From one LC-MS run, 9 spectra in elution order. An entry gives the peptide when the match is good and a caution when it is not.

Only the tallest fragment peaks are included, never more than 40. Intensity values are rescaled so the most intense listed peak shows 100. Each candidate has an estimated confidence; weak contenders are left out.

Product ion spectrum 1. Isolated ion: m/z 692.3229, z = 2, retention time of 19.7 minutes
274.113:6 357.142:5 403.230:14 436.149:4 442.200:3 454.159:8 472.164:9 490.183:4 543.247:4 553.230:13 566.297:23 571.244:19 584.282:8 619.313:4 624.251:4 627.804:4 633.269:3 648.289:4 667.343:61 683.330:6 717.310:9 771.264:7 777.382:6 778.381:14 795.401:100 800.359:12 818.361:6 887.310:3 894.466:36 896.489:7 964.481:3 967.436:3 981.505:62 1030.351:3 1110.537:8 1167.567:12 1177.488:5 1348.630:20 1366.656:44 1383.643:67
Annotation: y3 (403.230) | y4 (566.297) | y5 (667.343) | y6 (795.401) | y7 (894.466) | y8 (981.505) | y9 (1110.537) | y10 (1167.567) | y10(2+) (584.282) | y11(2+) (627.804) | b5 (490.183) | b7 (717.310) | b8 (818.361) | y6-H2O (777.382) | y6-NH3 (778.381) | y8-NH3 (964.481) | b5-H2O (472.164) | b6-H2O (571.244) | parent-H2O(2+) (683.330) | parent (1383.643)
Proposed sequence: Q(deam)SGESVQTYLDR (prob. 0.99)
Matched intensity: 74% | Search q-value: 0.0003

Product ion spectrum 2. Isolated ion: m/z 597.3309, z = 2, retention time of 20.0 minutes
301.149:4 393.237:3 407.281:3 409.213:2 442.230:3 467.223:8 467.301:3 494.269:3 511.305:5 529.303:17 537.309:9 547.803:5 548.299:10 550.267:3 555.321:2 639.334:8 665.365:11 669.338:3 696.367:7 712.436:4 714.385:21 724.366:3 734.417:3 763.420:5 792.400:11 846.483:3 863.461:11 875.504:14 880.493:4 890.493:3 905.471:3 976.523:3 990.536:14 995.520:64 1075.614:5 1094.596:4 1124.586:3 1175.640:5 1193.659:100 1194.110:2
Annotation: none
Proposed sequence: no reliable match

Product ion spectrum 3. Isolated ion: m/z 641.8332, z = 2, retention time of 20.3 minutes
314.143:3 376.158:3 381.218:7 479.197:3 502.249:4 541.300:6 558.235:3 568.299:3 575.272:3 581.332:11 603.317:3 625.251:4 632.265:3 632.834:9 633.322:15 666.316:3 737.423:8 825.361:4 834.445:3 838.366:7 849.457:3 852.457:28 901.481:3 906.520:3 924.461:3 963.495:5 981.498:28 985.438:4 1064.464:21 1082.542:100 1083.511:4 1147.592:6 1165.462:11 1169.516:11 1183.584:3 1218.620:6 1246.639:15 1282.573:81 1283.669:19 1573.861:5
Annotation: y3 (381.218) | y5 (581.332) | y7 (737.423) | y8 (852.457) | y9 (981.498) | y10 (1082.542) | y11 (1183.584) | y8-H2O (834.445) | y9-H2O (963.495) | parent-H2O(2+) (632.834) | parent-NH3(2+) (633.322)
Proposed sequence: VTTEN(deam)GVTVFSK (prob. 0.99)
Matched intensity: 47% | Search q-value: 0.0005

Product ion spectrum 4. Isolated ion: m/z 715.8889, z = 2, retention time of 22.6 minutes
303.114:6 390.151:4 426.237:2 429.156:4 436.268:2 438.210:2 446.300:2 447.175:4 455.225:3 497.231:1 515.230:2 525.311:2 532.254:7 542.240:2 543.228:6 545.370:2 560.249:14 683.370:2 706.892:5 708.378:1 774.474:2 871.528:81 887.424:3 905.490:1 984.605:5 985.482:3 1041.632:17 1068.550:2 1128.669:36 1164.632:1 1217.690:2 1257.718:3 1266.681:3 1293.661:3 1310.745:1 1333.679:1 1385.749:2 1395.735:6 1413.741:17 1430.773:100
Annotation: y4 (446.300) | y5 (545.370) | y7 (774.474) | y8 (871.528) | y8(2+) (436.268) | y9 (984.605) | y10 (1041.632) | y11 (1128.669) | b2 (303.114) | b3 (390.151) | b5 (560.249) | b9 (985.482) | b4-H2O (429.156) | b5-H2O (542.240) | b5-NH3 (543.228) | a5 (532.254) | parent-H2O(2+) (706.892) | parent (1430.773) | internal PTQV (426.237)
Proposed sequence: C(pam)QSGLPTQVVTVK (prob. 0.70)

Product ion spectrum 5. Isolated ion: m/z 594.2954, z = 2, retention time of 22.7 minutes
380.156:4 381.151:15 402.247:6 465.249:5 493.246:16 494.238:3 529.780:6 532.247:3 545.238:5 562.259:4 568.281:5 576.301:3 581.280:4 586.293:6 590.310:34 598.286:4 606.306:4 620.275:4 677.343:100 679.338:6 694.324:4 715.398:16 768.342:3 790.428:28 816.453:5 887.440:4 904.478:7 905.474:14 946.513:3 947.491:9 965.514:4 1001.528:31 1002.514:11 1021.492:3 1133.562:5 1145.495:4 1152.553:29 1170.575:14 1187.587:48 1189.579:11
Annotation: y3 (402.247) | y5 (590.310) | y6 (677.343) | y7 (790.428) | y8 (904.478) | y9 (1001.528) | y10(2+) (529.780) | b6 (598.286) | y8-NH3 (887.440) | b4-H2O (380.156) | b5-H2O (493.246) | b8-H2O (768.342) | parent (1187.587)
Proposed sequence: Q(deam)GPNLSGMINR (prob. 0.98)
Matched intensity: 59% | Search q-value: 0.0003

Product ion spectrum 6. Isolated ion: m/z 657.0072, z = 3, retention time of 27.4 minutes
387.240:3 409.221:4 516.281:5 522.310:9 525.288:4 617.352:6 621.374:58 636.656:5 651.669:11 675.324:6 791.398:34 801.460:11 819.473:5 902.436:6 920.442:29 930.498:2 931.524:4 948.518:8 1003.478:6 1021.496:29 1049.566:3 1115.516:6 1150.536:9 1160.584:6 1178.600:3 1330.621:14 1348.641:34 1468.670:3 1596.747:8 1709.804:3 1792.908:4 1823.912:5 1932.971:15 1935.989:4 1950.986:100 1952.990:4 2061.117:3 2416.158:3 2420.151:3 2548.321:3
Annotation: y5 (617.352) | y6 (791.398) | y7 (920.442) | y8 (1021.496) | y9 (1150.536) | y11 (1348.641) | b4 (409.221) | b5 (522.310) | b6 (621.374) | b8 (819.473) | b9 (948.518) | b10 (1049.566) | b10(2+) (525.288) | b11 (1178.600) | b14 (1596.747) | b15 (1709.804) | y7-H2O (902.436) | y8-H2O (1003.478) | y11-H2O (1330.621) | y15-H2O (1792.908) | b8-H2O (801.460) | b9-H2O (930.498) | b10-H2O(2+) (516.281) | b11-H2O (1160.584)
Proposed sequence: ASHILVPTETEC(pam)DEILK (prob. 0.90)
Matched intensity: 63% | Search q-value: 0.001

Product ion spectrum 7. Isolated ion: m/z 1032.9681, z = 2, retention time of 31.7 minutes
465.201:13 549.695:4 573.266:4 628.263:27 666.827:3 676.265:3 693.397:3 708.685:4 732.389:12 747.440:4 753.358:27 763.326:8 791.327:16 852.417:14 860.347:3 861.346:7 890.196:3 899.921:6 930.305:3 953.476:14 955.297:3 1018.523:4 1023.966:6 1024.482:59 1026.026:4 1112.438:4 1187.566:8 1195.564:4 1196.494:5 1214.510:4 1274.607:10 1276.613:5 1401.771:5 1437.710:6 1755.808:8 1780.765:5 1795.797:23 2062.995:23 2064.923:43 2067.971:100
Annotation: y6 (753.358) | y7 (852.417) | y8 (953.476) | y10 (1187.566) | y11 (1274.607) | b4 (465.201) | b5 (628.263) | b6 (791.327) | b9 (1112.438) | b7-H2O (860.347) | parent-H2O(2+) (1023.966) | parent (2064.923)
Proposed sequence: SDVYYYSYATVDTFNTR (prob. 0.90)
Matched intensity: 36% | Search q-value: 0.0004 | Peptide ends: one end was not made by the enzyme

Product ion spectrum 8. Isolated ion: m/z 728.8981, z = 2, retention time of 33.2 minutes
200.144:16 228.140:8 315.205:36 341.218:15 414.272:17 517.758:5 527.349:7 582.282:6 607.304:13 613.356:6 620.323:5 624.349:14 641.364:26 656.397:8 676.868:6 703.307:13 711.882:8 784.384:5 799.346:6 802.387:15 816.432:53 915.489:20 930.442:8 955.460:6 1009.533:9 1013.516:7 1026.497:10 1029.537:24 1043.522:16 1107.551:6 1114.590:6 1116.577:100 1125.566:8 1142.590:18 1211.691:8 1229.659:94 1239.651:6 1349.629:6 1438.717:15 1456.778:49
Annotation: y3 (315.205) | y4 (414.272) | y5 (527.349) | y6 (656.397) | y7 (816.432) | y8 (915.489) | y9 (1029.537) | y10 (1116.577) | y11 (1229.659) | b3 (341.218) | b6 (641.364) | b8 (930.442) | b9 (1043.522) | b10 (1142.590) | b11 (1239.651) | b9-NH3 (1026.497) | b10-NH3 (1125.566) | a10 (1114.590) | parent (1456.778)
Proposed sequence: NILSNVC(cam)Q(deam)LVPAK (prob. 0.99)
Matched intensity: 74% | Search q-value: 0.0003

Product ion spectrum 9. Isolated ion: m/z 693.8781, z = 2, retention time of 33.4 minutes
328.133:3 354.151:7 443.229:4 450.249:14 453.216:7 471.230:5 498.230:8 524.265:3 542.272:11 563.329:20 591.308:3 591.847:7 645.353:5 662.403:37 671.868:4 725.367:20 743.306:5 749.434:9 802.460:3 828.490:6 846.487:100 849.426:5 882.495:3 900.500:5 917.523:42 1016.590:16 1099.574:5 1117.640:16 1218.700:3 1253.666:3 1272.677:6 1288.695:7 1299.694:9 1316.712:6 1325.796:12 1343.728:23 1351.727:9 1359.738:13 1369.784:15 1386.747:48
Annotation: y3 (450.249) | y4 (563.329) | y5 (662.403) | y6 (749.434) | y7 (846.487) | y8 (917.523) | y9 (1016.590) | y10 (1117.640) | b7 (725.367) | y8-NH3 (900.500)
Proposed sequence: WT(-h2o)TVAPSVLFQR (prob. 0.80)

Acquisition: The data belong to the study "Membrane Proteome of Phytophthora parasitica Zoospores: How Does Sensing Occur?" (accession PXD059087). The sample was prepared from Phytophthora nicotianae. Sample conditions: material: zoospore flagella membrane fraction; time: zoospore stage; medium: V8 liquid medium, then 2% water agar for 7 days, zoospores released in water; extract: membrane-enriched (Mem-PER), SDS-PAGE gel band in-gel tryptic digest. Peptides were generated by digestion with trypsin. Run on timsTOF Pro.